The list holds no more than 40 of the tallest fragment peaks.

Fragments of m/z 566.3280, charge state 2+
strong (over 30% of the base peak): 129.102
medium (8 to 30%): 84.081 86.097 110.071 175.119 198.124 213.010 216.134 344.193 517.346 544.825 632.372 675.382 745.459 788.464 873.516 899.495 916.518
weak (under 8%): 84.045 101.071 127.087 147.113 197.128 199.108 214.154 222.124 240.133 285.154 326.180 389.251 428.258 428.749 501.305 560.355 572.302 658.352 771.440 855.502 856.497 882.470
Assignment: SKQIDK[Carbamyl]TLR
Match confidence: fairly high, 90%
PTMs: carbamylation on K6
Theoretical neutral mass: 1130.6408 Da
Bonds covered: 6 of 8
Protein: Uncharacterized protein (DPMN_118369, A0A9D4JLL8)
Location: 16-24
Ions assigned:
84.045: Imm-Q-NH3
84.081: Imm-K-NH3
86.097: Imm-L/I
101.071: Imm-Q
175.119: y1
198.124: b2-H2O
199.108: b2-NH3
216.134: b2
326.180: b3-H2O
344.193: b3
389.251: y3
560.355: y4
572.302: b5
658.352: y5-NH3
675.382: y5
771.440: y6-NH3
788.464: y6
899.495: y7-NH3
916.518: y7

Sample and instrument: Sample source (organism): Dreissena polymorpha. Cleaved with trypsin. The instrument in this experiment was Q Exactive.